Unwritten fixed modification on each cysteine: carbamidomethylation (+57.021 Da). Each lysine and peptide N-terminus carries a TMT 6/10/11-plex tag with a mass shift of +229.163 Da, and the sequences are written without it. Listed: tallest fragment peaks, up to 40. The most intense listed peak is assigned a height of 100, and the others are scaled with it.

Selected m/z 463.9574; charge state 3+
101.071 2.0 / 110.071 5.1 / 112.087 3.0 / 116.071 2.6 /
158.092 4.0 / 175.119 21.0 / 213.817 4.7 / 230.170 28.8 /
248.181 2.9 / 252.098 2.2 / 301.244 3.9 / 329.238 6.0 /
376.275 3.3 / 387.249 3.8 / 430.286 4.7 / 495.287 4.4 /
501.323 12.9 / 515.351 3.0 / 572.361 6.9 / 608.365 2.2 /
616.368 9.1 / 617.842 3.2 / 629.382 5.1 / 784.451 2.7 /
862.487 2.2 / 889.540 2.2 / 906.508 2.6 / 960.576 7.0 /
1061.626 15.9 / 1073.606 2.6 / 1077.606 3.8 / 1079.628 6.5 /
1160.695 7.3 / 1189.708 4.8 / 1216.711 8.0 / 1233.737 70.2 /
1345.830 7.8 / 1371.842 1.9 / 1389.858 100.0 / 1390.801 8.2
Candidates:
* VTAAGQTKR [0.99]
Elemental formula: C54[13C]8H110N16[15N]2O17
Mass error: -0.1 ppm
Explained intensity: 57%
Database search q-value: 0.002
Source protein: Dysferlin (DYSF, O75923)
Protein positions: 243-251
Residues whose order the peaks leave open: Q6-K8
What each peak is: parent at 1389.858 | cleaved tag at 230.170 | y1 at 175.119 | y8 at 1061.626 | b3 at 501.323 | y7 at 960.576 | b4 at 572.361 | b1 at 329.238 | b5 at 629.382 | b2 at 430.286 | y1-NH3 at 158.092 | a1 at 301.244 | immonium R-NH3 at 112.087 | y2-NH3 at 515.351 | y6 at 889.540 | immonium Q at 101.071

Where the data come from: This one is from Homo sapiens. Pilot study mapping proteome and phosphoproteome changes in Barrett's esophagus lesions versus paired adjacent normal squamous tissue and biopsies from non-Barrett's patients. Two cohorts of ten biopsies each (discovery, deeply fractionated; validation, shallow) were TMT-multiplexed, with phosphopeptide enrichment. The sample: material: esophageal biopsy; multiplexed: Barrett's esophagus, paired adjacent normal and non-Barrett's control biopsies. enzyme=trypsin. Analysis was carried out on Q Exactive HF-X. The peak lists were processed by MaxQuant, which moves fragments of known charge to their 1+ m/z.